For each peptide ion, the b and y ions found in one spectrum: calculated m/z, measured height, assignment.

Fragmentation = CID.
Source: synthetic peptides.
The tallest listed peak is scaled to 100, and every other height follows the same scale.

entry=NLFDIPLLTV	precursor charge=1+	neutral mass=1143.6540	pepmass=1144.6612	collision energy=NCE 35
MZ	norm. int.	annotation
332.218	2.7	y3
375.203	1.6	b3
445.302	1.9	y4
490.230	4.4	b4
542.355	100.0	y5
603.314	19.4	b5
655.439	9.5	y6
700.366	8.6	b6
770.466	4.9	y7
813.451	16.5	b7
917.534	1.8	y8
926.535	76.5	b8
1027.582	72.4	b9
1030.618	0.6	y9

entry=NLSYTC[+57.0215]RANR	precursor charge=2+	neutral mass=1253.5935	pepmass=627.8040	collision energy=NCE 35
MZ	norm. int.	annotation
175.119	0.4	y1
228.134	47.7	b2
289.162	7.2	y2
315.166	14.4	b3
338.669	5.2	y5++
360.199	20.0	y3
389.193	6.1	y6++
448.208	3.9	b7++
470.725	24.3	y7++
483.727	1.9	b8++
514.241	52.4	y8++
516.300	5.6	y4
540.748	7.2	b9++
570.783	41.4	y9++
579.277	15.6	b5
676.331	10.0	y5
739.308	1.6	b6
777.378	12.8	y6
895.409	27.3	b7
940.442	13.4	y7
966.446	13.7	b8
1027.474	9.0	y8
1080.489	100.0	b9
1140.558	0.5	y9

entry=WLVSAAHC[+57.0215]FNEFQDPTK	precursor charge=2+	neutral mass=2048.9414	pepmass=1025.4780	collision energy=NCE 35
MZ	norm. int.	annotation
300.171	2.1	b2
345.213	30.5	y3
399.239	3.4	b3
460.240	7.5	y4
463.221	0.3	b8++
486.271	1.4	b4
489.730	0.8	y8++
536.755	0.7	b9++
557.308	3.3	b5
563.264	0.7	y9++
588.299	3.9	y5
628.345	4.2	b6
643.280	0.6	y10++
658.298	0.5	b11++
711.809	14.2	y11++
731.832	1.6	b12++
735.367	19.8	y6
747.328	9.2	y12++
765.404	21.4	b7
782.846	8.9	y13++
795.862	1.7	b13++
826.362	43.1	y14++
853.375	4.4	b14++
864.410	10.7	y7
875.896	40.0	y15++
901.901	1.3	b15++
925.435	13.8	b8
932.438	16.9	y16++
952.425	1.2	b16++
978.453	17.6	y8
1072.503	9.5	b9
1125.521	29.8	y9
1186.546	9.6	b10
1285.552	69.8	y10
1315.589	24.2	b11
1422.611	85.1	y11
1462.657	13.4	b12
1493.648	46.1	y12
1564.685	14.9	y13
1590.716	22.3	b13
1651.717	20.9	y14
1705.743	100.0	b14
1750.785	6.1	y15
1802.796	0.5	b15
1863.869	0.2	y16
1903.843	0.9	b16

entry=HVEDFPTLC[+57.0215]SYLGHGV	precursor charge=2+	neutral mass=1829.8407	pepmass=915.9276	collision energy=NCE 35
MZ	norm. int.	annotation
312.167	3.8	y3
366.177	2.4	b3
369.188	6.1	y4
470.232	0.6	b8++
481.204	25.4	b4
482.272	6.7	y5
550.247	0.1	b9++
593.763	0.8	b10++
602.295	1.6	y11++
628.273	46.7	b5
645.336	4.6	y6
675.829	1.1	y12++
725.325	2.8	b6
731.837	1.0	b12++
732.367	13.2	y7
733.343	3.0	y13++
760.348	1.4	b13++
797.864	1.3	y14++
826.373	3.5	b7
828.877	38.0	b14++
847.398	4.3	y15++
857.388	24.7	b15++
892.398	27.1	y8
939.457	18.1	b8
1005.482	7.5	y9
1099.488	12.6	b9
1106.530	7.2	y10
1186.520	9.3	b10
1203.583	100.0	y11
1349.583	10.7	b11
1350.651	50.6	y12
1462.667	27.4	b12
1465.678	16.3	y13
1519.689	17.8	b13
1594.721	60.0	y14
1656.748	0.1	b14
1693.789	6.9	y15
1713.769	0.1	b15

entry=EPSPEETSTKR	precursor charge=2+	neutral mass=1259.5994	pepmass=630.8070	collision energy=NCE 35
MZ	norm. int.	annotation
227.103	0.7	b2
303.214	2.6	y2
314.135	3.9	b3
404.262	1.9	y3
411.187	0.2	b4
474.243	32.8	y8++
491.294	6.2	y4
517.759	44.9	y9++
540.230	1.5	b5
566.286	100.0	y10++
592.341	15.0	y5
669.273	1.9	b6
721.384	12.1	y6
770.320	0.1	b7
850.427	2.3	y7
857.352	0.2	b8
947.479	10.0	y8
958.400	0.1	b9
1034.511	2.8	y9
1086.495	2.5	b10

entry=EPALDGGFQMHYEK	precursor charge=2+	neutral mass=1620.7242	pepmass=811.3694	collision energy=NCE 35
MZ	norm. int.	annotation
276.155	3.4	y2
411.224	3.3	b4
439.219	24.5	y3
520.237	1.0	y8++
526.251	6.9	b5
548.748	15.0	y9++
576.278	26.0	y4
583.272	1.5	b6
592.264	1.4	b11++
606.261	12.7	y10++
640.294	1.2	b7
662.803	12.3	y11++
673.795	2.6	b12++
698.322	40.4	y12++
707.318	23.6	y5
746.848	26.2	y13++
787.362	8.6	b8
835.377	16.4	y6
915.421	6.3	b9
982.445	11.3	y7
1039.467	11.8	y8
1046.461	7.3	b10
1096.488	100.0	y9
1183.520	7.9	b11
1211.515	44.7	y10
1324.599	8.4	y11
1346.583	5.9	b12
1395.636	4.9	y12
1475.626	7.6	b13
1492.689	0.3	y13

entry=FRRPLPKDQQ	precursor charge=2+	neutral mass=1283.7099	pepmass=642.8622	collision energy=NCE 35
MZ	norm. int.	annotation
275.135	0.8	y2
304.177	0.7	b2
308.158	0.1	y5++
335.711	0.1	b5++
384.237	0.3	b6++
390.162	0.2	y3
448.285	7.5	b7++
460.278	2.6	b3
491.277	0.7	y8++
505.798	100.0	b8++
518.257	0.1	y4
557.331	1.1	b4
569.328	1.3	y9++
569.828	7.0	b9++
615.310	4.4	y5
670.415	1.4	b5
728.394	0.3	y6
767.468	0.7	b6
825.446	2.6	y7
895.562	0.8	b7
981.548	0.6	y8
1010.589	5.6	b8
1137.649	0.3	y9
1138.648	0.3	b9

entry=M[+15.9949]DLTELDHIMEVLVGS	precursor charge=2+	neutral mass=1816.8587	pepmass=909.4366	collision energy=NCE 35
MZ	norm. int.	annotation
375.224	2.7	y4
376.154	0.9	b3
474.292	0.3	y5
477.201	0.3	b4
486.211	0.3	b8++
542.753	0.8	b9++
550.276	0.9	y10++
603.335	2.0	y6
606.244	1.1	b5
608.273	0.4	b10++
671.340	1.0	y12++
672.794	5.5	b11++
722.328	27.6	b12++
734.375	1.8	y7
778.870	100.0	b13++
828.405	49.8	b14++
834.355	2.1	b7
835.919	1.9	y15++
856.915	37.6	b15++
971.414	0.7	b8
984.518	0.8	y9
1099.545	0.5	y10
1215.538	2.1	b10
1341.672	0.5	y12
1344.581	4.4	b11
1443.649	22.9	b12
1555.804	0.3	y14
1556.734	15.9	b13
1670.831	0.7	y15

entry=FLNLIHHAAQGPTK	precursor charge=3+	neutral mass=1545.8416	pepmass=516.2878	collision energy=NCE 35
MZ	norm. int.	annotation
147.113	0.1	y1
248.160	0.4	y2
261.160	9.1	b2
301.169	0.1	y6++
336.687	0.7	y7++
345.213	0.4	y3
369.719	0.4	b6++
375.203	5.0	b3
402.235	2.0	y4
405.217	5.1	y8++
438.248	1.7	b7++
473.746	13.7	y9++
473.767	13.7	b8++
488.287	4.1	b4
509.285	2.7	b9++
530.288	12.2	y10++
530.293	12.2	y5
573.314	1.5	b10++
586.830	13.8	y11++
601.330	4.1	y6
601.371	4.1	b5
601.825	0.9	b11++
643.852	100.0	y12++
650.352	0.3	b12++
672.367	3.4	y7
700.394	18.2	y13++
738.430	2.2	b6
809.426	2.5	y8
875.489	0.5	b7
946.485	2.0	y9
946.526	2.0	b8
1059.569	0.4	y10
1145.621	0.1	b10
1202.643	0.1	b11